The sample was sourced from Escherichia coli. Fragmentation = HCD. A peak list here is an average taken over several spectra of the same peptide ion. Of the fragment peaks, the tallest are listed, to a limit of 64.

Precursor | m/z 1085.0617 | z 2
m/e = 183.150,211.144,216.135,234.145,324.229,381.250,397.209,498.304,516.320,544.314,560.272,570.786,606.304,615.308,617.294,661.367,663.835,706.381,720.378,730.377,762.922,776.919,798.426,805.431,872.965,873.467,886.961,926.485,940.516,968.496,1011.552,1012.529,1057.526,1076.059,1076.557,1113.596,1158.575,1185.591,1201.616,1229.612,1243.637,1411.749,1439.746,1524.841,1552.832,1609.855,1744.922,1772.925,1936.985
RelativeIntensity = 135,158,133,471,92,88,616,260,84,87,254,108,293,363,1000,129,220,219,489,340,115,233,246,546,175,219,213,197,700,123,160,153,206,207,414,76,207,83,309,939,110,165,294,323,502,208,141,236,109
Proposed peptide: RLVEYHQMTAPLIGYYSK
Match probability: 99%
Mods: none | Calculated monoisotopic mass: 2168.1088 Da | Explained intensity: 91% | Protein match: Adenylate kinase (adk, P69441) | Protein's organism: Escherichia coli
Identified fragments: 183.150: int PL-CO | 211.144: int PL | 216.135: y2-H2O | 234.145: y2 | 324.229: int PLI | 381.250: int PLIG | 397.209: y3 | 498.304: b4 | 544.314: int PLIGY | 560.272: y4 | 570.786: b9-H2O²⁺ | 606.304: b10-H2O²⁺ | 615.308: b10²⁺ | 617.294: y5 | 661.367: b5 | 663.835: b11²⁺ | 720.378: b12²⁺ | 730.377: y6 | 776.919: b13²⁺ | 798.426: b6 | 805.431: b14²⁺ | 886.961: b15²⁺ | 926.485: b7 | 940.516: y8 | 968.496: b16²⁺ | 1011.552: y9 | 1057.526: b8 | 1076.059: parent-H2O²⁺ | 1076.557: parent-NH3²⁺ | 1158.575: b9 | 1201.616: a10 | 1229.612: b10 | 1243.637: y11 | 1411.749: a12 | 1439.746: b12 | 1524.841: a13 | 1552.832: b13 | 1609.855: b14 | 1744.922: a15 | 1772.925: b15